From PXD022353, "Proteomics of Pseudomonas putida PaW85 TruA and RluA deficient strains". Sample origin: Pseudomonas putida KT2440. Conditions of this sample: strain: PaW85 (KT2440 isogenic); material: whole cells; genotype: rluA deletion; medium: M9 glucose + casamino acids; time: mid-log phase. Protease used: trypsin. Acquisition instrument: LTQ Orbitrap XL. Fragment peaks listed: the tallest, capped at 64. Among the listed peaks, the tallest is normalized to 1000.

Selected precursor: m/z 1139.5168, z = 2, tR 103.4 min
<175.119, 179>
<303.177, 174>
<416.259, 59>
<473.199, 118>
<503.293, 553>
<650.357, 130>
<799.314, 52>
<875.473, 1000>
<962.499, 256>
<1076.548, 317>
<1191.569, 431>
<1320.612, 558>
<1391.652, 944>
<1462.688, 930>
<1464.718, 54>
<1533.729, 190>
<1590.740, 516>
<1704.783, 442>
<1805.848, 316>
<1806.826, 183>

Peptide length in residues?
It contains 21 residues.

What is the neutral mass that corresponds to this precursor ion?
Taking the proton mass 1.00728 off the m/z and then multiplying by 2 gives 2277.019 Da.

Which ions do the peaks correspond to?
- 175.12: y(1)+ +R
- 303.18: y(2)+ +Q
- 416.26: y(3)+ +L
- 503.29: y(4)+ +S
- 650.36: y(5)+ +F
- 875.47: y(7)+ +PQ
- 962.50: y(8)+ +S
- 1076.55: y(9)+ +N
- 1191.57: y(10)+ +D
- 1320.61: y(11)+ +E
- 1391.65: y(12)+ +A
- 1462.69: y(13)+ +A
- 1533.73: y(14)+ +A
- 1590.74: y(15)+ +G
- 1704.78: y(16)+ +N
- 1805.85: y(17)+ +T
- 473.20: b(4)+
- 799.31: b(8)-NH3+

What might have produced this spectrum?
{"TDQQTNGAAAEDNSPQFSLQR": "99%"}

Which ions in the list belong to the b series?
b4.

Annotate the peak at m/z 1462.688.
m/z: 1462.688 | Ion: y(13)+ | Description: the last 13 residues (AAEDNSPQFSLQR), charge 1+